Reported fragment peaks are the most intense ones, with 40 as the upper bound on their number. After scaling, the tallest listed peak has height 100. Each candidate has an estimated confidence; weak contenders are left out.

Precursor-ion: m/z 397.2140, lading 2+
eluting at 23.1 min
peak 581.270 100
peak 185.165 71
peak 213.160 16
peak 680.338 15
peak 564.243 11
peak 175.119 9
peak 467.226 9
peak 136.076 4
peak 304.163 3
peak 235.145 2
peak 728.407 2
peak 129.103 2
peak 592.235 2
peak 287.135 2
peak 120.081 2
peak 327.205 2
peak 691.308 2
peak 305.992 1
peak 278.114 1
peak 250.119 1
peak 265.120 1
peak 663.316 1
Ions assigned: Y immonium at 136.076, y1+ at 175.119, a2+ at 185.165, b2+ at 213.160, NY-CO internal at 250.119, NY internal at 278.114, y2-NH3+ at 287.135, y2+ at 304.163, b3+ at 327.205, y3+ at 467.226, y4-NH3+ at 564.243, y4+ at 581.270, y5-NH3+ at 663.316, y5+ at 680.338
Rank 1: LVNYER
Estimated confidence: 0.99
Lower-ranked matches: none in contention
Elemental formula: C35H56N10O11 | Precursor mass error: +0.6 ppm | Measured neutral mass: 792.413 Da | Stretches of unproven order: none

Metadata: Sample origin: Homo sapiens. Fragmented by HCD.